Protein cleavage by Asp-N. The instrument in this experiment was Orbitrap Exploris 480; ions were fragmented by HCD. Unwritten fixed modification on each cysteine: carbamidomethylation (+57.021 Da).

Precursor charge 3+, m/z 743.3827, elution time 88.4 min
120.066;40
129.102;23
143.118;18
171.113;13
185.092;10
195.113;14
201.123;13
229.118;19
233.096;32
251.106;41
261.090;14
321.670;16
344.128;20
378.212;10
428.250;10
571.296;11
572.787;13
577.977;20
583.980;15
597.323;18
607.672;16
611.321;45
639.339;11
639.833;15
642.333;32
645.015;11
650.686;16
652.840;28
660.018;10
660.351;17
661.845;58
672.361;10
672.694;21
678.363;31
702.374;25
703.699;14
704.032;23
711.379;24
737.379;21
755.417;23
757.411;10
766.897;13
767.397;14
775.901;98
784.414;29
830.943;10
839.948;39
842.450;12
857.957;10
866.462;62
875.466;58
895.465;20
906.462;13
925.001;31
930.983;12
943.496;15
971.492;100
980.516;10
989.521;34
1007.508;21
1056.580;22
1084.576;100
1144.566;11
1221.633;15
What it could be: {"SRAQQALSELHTVEKAVEMT": 0.99}
Error: -0.2 ppm
Intensity explained: 74%
Order not shown by the fragments: S1-Q5
Annotation:
1084.576 → b10
971.492 → b9
775.901 → b14^2+
866.462 → b16-H2O^2+
875.466 → b16^2+
661.845 → b12^2+
611.321 → b11^2+
251.106 → y2
120.066 → y1
839.948 → b15^2+
989.521 → b18^2+
642.333 → b6
233.096 → y2-H2O
925.001 → b17^2+
652.840 → b12-H2O^2+
702.374 → b13-H2O^2+
711.379 → b13^2+
755.417 → b7
1056.580 → a10
1007.508 → y9
229.118 → internal-VE
143.118 → internal-AV-CO
321.670 → b6^2+
1221.633 → b11
943.496 → a9
767.397 → b14-H2O^2+ isotope
261.090 → internal-EM
766.897 → b14-H2O^2+
906.462 → y8
572.787 → y10^2+
201.123 → internal-LS
171.113 → internal-AV
842.450 → b8
1144.566 → y10
571.296 → b5
980.516 → b18-H2O^2+
428.250 → internal-VEKA
378.212 → b7^2+
830.943 → b15-H2O^2+